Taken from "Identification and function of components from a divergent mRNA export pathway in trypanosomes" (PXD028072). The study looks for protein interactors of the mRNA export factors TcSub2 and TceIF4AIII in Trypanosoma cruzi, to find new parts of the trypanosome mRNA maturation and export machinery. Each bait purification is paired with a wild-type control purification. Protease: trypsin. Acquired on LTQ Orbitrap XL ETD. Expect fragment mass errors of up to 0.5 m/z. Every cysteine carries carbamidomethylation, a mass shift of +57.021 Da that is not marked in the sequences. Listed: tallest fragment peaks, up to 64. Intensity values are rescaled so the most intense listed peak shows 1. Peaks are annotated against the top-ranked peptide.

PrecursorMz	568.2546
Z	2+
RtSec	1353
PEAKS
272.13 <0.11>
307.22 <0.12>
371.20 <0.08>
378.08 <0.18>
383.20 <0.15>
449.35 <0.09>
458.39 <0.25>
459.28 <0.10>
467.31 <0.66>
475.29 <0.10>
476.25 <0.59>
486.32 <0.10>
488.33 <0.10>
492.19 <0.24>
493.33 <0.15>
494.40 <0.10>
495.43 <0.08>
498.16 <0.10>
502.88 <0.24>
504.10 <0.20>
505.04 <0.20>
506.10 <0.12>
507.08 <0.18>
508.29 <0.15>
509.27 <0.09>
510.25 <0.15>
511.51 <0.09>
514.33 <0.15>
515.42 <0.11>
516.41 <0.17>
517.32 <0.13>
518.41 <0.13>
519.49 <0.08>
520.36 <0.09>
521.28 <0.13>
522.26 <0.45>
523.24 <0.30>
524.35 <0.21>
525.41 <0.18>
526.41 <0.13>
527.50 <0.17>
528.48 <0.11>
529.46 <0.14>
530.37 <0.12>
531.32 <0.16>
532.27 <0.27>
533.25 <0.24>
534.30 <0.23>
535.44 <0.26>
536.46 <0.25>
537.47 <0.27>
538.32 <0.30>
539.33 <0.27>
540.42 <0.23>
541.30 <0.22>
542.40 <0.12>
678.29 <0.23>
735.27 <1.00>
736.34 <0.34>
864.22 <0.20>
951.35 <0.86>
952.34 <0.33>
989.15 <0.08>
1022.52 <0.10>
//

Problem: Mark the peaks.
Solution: 272.13 [b3], 307.22 [y2], 378.08 [y3], 383.20 [b4-H2O], 467.31 [y9-H2O 2+], 476.25 [y9 2+], 492.19 [y4], 678.29 [y6], 735.27 [y7], 736.34 [y7 13C], 864.22 [y8], 951.35 [y9], 952.34 [y9 13C], 1022.52 [y10]

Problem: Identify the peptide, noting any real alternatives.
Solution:
#1 LASEGDANACK, almost certain, 99%

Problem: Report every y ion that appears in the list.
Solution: y2, y3, y4, y6, y7, y8, y9 and y10.

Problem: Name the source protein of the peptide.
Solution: Glucokinase (TCDM_06590, V5BBU8), residues 267 to 277.

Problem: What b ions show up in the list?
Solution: b3.

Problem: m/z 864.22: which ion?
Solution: The peak at m/z 864.22 is assigned to y8, which represents the last 8 residues (EGDANACK), charge 1+.